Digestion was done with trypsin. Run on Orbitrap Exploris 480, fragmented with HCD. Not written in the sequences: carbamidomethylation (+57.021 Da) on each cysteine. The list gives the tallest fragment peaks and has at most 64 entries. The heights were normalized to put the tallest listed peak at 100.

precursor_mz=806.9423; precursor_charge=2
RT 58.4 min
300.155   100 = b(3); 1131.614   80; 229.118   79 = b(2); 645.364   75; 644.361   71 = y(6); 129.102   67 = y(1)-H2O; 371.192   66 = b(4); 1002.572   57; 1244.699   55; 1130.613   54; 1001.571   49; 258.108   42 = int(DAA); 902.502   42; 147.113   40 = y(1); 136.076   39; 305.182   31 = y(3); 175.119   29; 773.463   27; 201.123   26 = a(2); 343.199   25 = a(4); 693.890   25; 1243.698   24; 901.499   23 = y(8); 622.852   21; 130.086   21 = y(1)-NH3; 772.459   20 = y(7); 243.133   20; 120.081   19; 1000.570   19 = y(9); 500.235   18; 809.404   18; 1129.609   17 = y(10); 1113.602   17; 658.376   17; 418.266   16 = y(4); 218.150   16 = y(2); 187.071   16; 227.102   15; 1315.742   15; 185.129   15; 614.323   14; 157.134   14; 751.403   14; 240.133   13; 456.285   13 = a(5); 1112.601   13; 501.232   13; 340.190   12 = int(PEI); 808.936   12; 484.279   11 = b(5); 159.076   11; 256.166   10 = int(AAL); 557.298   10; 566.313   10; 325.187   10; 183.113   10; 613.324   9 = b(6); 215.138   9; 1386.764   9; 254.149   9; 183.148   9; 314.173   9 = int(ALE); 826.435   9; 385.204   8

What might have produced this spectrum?
- LDAALEVEKPEISAK (confidence 0.99)

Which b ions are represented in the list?
b2, b3, b4, b5 and b6.

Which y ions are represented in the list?
y1, y2, y3, y4, y6, y7, y8, y9 and y10.

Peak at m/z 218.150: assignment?
m/z 218.150 is due to y(2), that is, the last 2 residues (AK), charge 1+.

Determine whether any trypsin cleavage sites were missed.
No site was missed.